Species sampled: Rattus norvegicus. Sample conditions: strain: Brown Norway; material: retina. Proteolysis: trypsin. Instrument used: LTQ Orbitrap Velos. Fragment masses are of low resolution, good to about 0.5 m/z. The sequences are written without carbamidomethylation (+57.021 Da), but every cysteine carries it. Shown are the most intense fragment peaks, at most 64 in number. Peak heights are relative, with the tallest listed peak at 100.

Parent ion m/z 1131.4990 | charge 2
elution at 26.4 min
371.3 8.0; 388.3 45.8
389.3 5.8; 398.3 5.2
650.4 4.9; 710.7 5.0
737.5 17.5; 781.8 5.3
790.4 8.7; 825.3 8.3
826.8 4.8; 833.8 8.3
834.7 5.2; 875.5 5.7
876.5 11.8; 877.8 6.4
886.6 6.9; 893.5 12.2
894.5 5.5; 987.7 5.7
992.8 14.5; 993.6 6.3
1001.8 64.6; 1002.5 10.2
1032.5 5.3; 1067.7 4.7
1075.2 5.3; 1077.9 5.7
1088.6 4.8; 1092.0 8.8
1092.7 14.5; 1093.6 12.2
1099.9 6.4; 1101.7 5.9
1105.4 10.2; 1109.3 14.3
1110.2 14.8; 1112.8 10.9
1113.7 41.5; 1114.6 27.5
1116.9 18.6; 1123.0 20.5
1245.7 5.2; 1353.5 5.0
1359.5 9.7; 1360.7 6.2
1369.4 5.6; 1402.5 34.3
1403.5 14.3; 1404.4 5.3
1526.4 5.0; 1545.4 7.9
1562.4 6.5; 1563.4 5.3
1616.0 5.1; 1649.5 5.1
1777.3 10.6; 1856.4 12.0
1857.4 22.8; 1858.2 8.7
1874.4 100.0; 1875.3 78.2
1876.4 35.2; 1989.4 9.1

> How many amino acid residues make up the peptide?
Length: 19 residues.

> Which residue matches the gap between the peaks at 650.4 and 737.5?
That is a gap of 87.1, so it matches serine (S) (residue mass 87.0).

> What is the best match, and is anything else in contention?
MEFTSSCPNVSERSFDNVR [99%]

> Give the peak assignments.
m/z 371.3: y3-NH3+
m/z 388.3: y3+
m/z 389.3: y3+ isotope
m/z 650.4: y5+
m/z 710.7: y12++
m/z 737.5: y6+
m/z 790.4: y13++
m/z 825.3: b7-H2O+
m/z 833.8: y14++
m/z 875.5: y7-H2O+
m/z 876.5: y7-NH3+
m/z 893.5: y7+
m/z 894.5: y7+ isotope
m/z 992.8: y17-H2O++
m/z 1001.8: y17++
m/z 1109.3: y9+
m/z 1369.4: b12+

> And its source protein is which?
Beta-crystallin A3 (Cryba1, P14881), residues 46 to 64.

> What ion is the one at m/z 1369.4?
Ion: b12+. m/z: 1369.4. Corresponds to the first 12 residues (MEFTSSCPNVSE), charge 1+.